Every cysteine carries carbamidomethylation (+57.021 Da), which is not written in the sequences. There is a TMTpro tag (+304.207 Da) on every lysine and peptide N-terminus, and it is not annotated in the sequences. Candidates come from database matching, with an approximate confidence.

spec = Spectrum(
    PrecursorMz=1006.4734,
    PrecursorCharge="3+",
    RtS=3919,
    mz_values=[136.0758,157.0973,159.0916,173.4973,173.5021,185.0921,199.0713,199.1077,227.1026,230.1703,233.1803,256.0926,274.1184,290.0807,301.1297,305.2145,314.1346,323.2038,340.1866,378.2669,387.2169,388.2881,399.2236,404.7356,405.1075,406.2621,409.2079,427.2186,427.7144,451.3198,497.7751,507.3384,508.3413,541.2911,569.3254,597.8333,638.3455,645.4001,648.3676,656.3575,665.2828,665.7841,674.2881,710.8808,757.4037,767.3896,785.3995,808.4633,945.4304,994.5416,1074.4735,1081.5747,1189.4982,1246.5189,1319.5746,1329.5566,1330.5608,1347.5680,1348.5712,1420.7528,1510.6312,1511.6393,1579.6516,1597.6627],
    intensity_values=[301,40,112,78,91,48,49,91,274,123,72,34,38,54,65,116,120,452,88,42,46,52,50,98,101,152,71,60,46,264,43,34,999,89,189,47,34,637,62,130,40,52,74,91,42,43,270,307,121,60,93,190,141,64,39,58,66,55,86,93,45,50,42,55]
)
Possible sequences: {"TYSECEDGTYSPEISWYHGK": "near certain, 99%"}
Formula: C122[13C]14H195N27[15N]4O44S
Precursor error: -2.1 ppm
Explained intensity: 87%
Bond coverage: 18 of 19
Protein: Phosphatidylserine synthase 1 (Ptdss1, Q5PQL5)
Order not shown by the fragments: P12-E13
Fragment ions: 136.0758 [imm(Y)] | 157.0973 [internal-SP-CO] | 159.0916 [imm(W)] | 185.0921 [internal-SP] | 199.1077 [internal-PE-CO] | 227.1026 [internal-PE] | 274.1184 [internal-SW] | 290.0807 [internal-EC] | 301.1297 [internal-YH] | 305.2145 [whole tag] | 314.1346 [internal-SPE] | 323.2038 [y3++] | 340.1866 [internal-PEI] | 378.2669 [a1] | 404.7356 [y4++] | 405.1075 [internal-CED] | 406.2621 [b1] | 427.2186 [internal-SPEI] | 451.3198 [y1] | 497.7751 [y5++] | 508.3413 [y2] | 541.2911 [y6++] | 569.3254 [b2] | 597.8333 [y7++] | 638.3455 [b3-H2O] | 645.4001 [y3] | 656.3575 [b3] | 710.8808 [y9++] | 757.4037 [a4] | 767.3896 [b4-H2O] | 785.3995 [b4] | 808.4633 [y4] | 945.4304 [b5] | 994.5416 [y5] | 1074.4735 [b6] | 1081.5747 [y6] | 1189.4982 [b7] | 1246.5189 [b8] | 1319.5746 [a9] | 1329.5566 [b9-H2O] | 1330.5608 [b9-H2O isotope] | 1347.5680 [b9] | 1348.5712 [b9 isotope] | 1420.7528 [y9] | 1510.6312 [b10] | 1511.6393 [b10 isotope] | 1579.6516 [b11-H2O] | 1597.6627 [b11]

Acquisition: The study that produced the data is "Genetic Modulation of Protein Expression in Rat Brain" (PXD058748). The sample was obtained from Rattus norvegicus. Conditions of this sample: material: whole brain. Proteins were proteolysed with trypsin. The instrument was Orbitrap Fusion, and the fragmentation method was HCD.